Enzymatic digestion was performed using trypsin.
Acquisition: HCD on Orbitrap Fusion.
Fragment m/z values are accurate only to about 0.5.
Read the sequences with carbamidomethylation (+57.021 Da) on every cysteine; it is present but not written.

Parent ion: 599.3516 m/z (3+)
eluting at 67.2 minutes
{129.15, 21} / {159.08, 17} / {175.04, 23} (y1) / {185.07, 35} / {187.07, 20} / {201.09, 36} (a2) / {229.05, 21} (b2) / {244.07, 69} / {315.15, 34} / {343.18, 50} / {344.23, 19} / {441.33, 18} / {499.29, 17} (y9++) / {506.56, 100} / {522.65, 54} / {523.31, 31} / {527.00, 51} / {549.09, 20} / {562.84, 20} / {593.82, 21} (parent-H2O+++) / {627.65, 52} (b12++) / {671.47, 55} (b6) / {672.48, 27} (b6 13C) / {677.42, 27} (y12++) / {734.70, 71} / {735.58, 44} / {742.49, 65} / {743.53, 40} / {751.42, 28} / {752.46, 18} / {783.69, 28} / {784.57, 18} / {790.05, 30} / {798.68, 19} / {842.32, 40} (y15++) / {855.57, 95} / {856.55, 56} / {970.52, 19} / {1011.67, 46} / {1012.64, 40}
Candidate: IDVDVEQGGVKLLRVR (0.99)
Modified residues: none | Formula: C78H138N24O24 | Error: +0.8 ppm | Share of listed intensity explained: 21% | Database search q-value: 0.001 | Neutral mass: 1795.033 Da